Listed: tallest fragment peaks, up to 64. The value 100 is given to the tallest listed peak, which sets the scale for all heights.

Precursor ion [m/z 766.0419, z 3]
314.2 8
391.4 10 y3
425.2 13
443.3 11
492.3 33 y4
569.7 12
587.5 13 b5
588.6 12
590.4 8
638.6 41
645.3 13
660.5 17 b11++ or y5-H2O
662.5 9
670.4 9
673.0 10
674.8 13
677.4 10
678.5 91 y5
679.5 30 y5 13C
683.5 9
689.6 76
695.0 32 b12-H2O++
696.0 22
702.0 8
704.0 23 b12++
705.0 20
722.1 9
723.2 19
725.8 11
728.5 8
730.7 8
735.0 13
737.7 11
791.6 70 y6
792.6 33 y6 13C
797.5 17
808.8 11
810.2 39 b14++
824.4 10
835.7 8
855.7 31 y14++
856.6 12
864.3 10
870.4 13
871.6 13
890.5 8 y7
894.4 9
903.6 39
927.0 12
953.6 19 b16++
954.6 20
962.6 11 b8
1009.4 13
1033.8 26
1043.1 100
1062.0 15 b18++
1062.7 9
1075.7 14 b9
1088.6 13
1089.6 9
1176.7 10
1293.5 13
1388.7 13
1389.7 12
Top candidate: LVPYNPDYLDESVLWTESR (90%)
Modifications: none; Molecular formula: C105H154N24O34; Precursor mass error: -0.9 ppm; Intensity explained: 39%; Bonds covered: 9 of 18; Observed mass: 2295.104 Da; Residues the ladder does not order: L1-N5, P6-Y8, D10-S12, E17-S18

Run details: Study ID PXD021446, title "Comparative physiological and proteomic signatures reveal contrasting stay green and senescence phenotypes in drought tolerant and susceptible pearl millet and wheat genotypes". The study covers Triticum aestivum and [Pennisetum] glaucum subsp. monodii. SDS/phenol protein extraction, SDS-PAGE pre-fractionation, in-gel trypsin digestion; 1 µg peptides on EASY-Spray C18 50 cm column, 90 min gradient, nESI-MS/MS on LTQ Orbitrap Elite, top-20 CID data-dependent acquisition; NSAF label-free quantification. Experimental condition: extract: total protein, SDS-PAGE pre-fractionated, in-gel tryptic digest. The peptides come from proteins digested with trypsin. Instrument: LTQ Orbitrap Elite (fragmentation by CID). Fragment masses are of low resolution, good to about 0.5 m/z.